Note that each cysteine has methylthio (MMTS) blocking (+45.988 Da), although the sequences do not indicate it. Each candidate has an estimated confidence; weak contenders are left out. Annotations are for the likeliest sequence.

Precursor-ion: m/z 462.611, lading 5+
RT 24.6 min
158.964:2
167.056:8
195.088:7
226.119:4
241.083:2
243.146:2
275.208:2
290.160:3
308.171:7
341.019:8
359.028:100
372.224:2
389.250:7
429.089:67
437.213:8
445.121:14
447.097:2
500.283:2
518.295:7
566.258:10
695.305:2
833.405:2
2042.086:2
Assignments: y2 +KK at 275.21; y3 +N at 389.25; y4 +E at 518.30; y7 +NNS at 833.41; b2 +HG at 195.09; b3 +L at 308.17; b4 +E at 437.21; b5 +E at 566.26; b6 +E at 695.31; y3-NH3 at 372.22; y4-H2O at 500.28; b3-H2O at 290.16
Best candidate: HGLEEEKEEHEENNSENKK (confidence 0.99)
Calculated mass: 2308.0204 Da
Bonds covered: 9 of 18
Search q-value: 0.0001
From protein: ATP-dependent RNA helicase DOB1 (MTR4, P47047)
Position in protein: 43-61
Measured neutral mass: 2308.019 Da
Residues the ladder does not order: H1-G2, K7-E12, N13-S15

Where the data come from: Sample species: Saccharomyces cerevisiae. The sample: material: whole cell lysate, affinity pulldown eluate; medium: YPD; time: mid-exponential phase. The protein sample was treated with trypsin for digestion. Recorded on Q Exactive.